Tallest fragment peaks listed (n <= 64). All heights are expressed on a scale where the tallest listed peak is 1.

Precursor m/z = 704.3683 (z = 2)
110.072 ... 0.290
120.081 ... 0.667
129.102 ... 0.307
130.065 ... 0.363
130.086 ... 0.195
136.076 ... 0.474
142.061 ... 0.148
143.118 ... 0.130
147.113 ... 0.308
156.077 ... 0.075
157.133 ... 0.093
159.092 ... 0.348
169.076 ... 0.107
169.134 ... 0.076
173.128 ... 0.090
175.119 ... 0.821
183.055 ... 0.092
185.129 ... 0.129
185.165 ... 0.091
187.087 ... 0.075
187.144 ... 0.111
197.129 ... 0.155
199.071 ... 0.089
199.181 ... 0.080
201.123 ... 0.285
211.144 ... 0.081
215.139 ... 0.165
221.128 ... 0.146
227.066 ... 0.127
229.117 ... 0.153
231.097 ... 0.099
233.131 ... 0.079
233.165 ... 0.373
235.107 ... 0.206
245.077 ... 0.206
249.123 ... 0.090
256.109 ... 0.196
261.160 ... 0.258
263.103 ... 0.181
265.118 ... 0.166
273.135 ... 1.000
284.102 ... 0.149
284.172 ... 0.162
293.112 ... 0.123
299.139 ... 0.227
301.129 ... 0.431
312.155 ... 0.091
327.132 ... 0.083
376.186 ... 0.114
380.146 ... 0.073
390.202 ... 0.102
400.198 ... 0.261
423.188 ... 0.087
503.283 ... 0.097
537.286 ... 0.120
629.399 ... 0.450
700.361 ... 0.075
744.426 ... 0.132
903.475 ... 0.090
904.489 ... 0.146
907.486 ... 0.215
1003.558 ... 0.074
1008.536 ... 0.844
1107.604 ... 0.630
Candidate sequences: {"NWVTYDLLIDR": "99%"}
Mods: none
Formula: C65H98N16O19
Precursor error: +1.9 ppm
Matched intensity: 47%
Cleavages seen: 6 of 10
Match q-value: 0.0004
Observed mass: 1406.722 Da
Specificity: one end was not made by the enzyme
Order taken from the database: N1-W2, L7-D10
Assignments: 136.08 = imm. Y; 159.09 = imm. W; 173.13 = internal VT-28; 175.12 = y1; 201.12 = internal VT; 229.12 = internal DL; 265.12 = internal TY; 273.14 = a2; 284.10 = b2-17; 301.13 = b2; 380.15 = internal TYD; 400.20 = b3; 629.40 = y5; 744.43 = y6; 907.49 = y7; 1008.54 = y8; 1107.60 = y9

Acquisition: The study covers Spodoptera frugiperda and Trichoplusia ni. Recorded for this sample: strain: Sf21; material: cells; extract: tryptic peptides, high pH reversed-phase prefractionated; method: MaxQuant Andromeda peak list, HCD FTMS. Digestion of the proteins employed trypsin. Where isotope peaks gave a fragment's charge, it was converted to its singly charged m/z.